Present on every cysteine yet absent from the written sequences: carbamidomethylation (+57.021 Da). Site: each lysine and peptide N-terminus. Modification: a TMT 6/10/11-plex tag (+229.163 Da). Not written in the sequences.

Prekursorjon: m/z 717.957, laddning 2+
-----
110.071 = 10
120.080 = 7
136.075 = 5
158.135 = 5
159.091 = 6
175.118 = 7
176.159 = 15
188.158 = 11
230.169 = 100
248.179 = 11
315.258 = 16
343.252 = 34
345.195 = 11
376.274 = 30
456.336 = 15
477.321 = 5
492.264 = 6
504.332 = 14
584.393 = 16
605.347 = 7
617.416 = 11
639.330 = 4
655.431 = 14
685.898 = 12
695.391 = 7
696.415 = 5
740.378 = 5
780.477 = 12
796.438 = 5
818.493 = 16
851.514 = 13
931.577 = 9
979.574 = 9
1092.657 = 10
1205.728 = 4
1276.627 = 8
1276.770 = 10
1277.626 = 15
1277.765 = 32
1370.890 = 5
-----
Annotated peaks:
376.274: y1 +K
504.332: y2 +Q
617.416: y3 +I
780.477: y4 +Y
851.514: y5 +A
979.574: y6 +Q
1092.657: y7 +L
343.252: b1 +L
456.336: b2 +L
584.393: b3 +Q
655.431: b4 +A
818.493: b5 +Y
931.577: b6 +I
315.258: a1
136.075: immonium Y
230.169: whole tag
Rank 1: LLQAYIQK - 0.99
Mods: only the fixed ones; Chemical formula: C62[13C]8H117N13[15N]2O16; Matched intensity: 60%; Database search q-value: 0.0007; Protein: Exportin-2 (NEMVEDRAFT_v1g185581, A7S4K7); Position in protein: 665-672; Observed mass: 1433.899 Da; Order not fixed by the main ion series: none

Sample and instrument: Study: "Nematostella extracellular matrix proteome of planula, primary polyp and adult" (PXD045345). organism=Nematostella vectensis. Experimental condition: material: decellularized mesoglea (extracellular matrix). Proteolysis was carried out with trypsin. The mass spectrometer used for acquisition was Q Exactive.